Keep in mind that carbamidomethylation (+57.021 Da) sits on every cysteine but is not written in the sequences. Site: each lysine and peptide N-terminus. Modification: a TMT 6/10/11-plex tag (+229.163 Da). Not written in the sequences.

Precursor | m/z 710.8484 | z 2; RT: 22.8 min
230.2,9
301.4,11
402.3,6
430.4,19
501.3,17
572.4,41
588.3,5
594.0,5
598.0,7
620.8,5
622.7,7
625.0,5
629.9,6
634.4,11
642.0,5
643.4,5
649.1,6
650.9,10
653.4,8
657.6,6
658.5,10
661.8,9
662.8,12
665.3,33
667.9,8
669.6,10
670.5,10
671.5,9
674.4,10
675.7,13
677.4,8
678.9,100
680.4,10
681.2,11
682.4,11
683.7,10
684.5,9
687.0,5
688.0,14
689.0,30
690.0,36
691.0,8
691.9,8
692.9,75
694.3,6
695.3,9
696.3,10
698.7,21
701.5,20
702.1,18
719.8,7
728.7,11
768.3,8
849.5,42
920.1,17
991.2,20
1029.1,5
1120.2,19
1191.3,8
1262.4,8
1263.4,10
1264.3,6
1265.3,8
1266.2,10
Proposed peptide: AEAAPVCCSAR
Conf.: 0.99
Elemental formula: C54[13C]4H98N17[15N]O19S2 | Explained intensity: 20% | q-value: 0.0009 | Organism: Homo sapiens | Neutral mass: 1419.682 Da | Order not shown by the fragments: C7-R11
Labelled peaks:
b1 301.4
a2 402.3
b2 430.4
b3 501.3
b4 572.4
y5 653.4
b5 669.6
prec-H2O²⁺ 702.1
b6 768.3
y7 849.5

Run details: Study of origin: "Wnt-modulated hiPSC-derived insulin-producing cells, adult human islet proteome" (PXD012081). Sample: Homo sapiens. The sample: run type: fraction series; material: hiPSC-derived pancreatic endocrine cells and adult pancreatic islets (mixed in TMT pool); extract: basic pH reversed-phase peptide fraction. For digestion, trypsin was used. MS instrument: Orbitrap Fusion | fragmentation: CID. Fragment m/z values are accurate only to about 0.5.